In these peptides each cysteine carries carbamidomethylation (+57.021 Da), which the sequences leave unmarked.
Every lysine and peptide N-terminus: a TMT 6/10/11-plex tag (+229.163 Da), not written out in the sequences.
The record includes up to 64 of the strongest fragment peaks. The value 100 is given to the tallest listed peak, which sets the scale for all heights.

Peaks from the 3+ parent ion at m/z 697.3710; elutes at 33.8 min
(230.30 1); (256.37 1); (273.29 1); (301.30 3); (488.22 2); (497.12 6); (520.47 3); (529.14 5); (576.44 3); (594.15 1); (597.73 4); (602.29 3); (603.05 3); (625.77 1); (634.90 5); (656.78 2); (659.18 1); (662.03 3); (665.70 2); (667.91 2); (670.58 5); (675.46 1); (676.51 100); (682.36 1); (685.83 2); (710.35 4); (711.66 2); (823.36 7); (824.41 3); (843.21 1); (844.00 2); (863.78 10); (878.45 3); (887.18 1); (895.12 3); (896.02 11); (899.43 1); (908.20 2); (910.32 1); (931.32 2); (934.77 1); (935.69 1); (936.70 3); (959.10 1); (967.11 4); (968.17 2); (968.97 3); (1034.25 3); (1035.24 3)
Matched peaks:
  301.30 b1 +A
  710.35 b5
  823.36 b6 +L
  824.41 b6 iso1
Leading candidate: APPSQLPNPPASEM(+15.99)RPR, 90%
Modifications: oxidation on M14; Molecular formula: C87[13C]4H149N26[15N]O27S; Monoisotopic mass: 2089.0941 Da; Error: -1.4 ppm; Bonds covered: 3 of 16; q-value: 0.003; Source protein: Refilin-A (RFLNA, Q6ZTI6); Species: Homo sapiens; Neutral mass: 2089.091 Da; Residues whose order the peaks leave open: P2-Q5, P7-R17

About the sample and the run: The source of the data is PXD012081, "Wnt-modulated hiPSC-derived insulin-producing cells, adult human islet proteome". Origin (species): Homo sapiens. The sample: run type: fraction series; material: hiPSC-derived pancreatic endocrine cells and adult pancreatic islets (mixed in TMT pool); extract: basic pH reversed-phase peptide fraction. Protein cleavage by trypsin. For these measurements the instrument was Orbitrap Fusion and fragmentation was done by CID. Expect fragment mass errors of up to 0.5 m/z.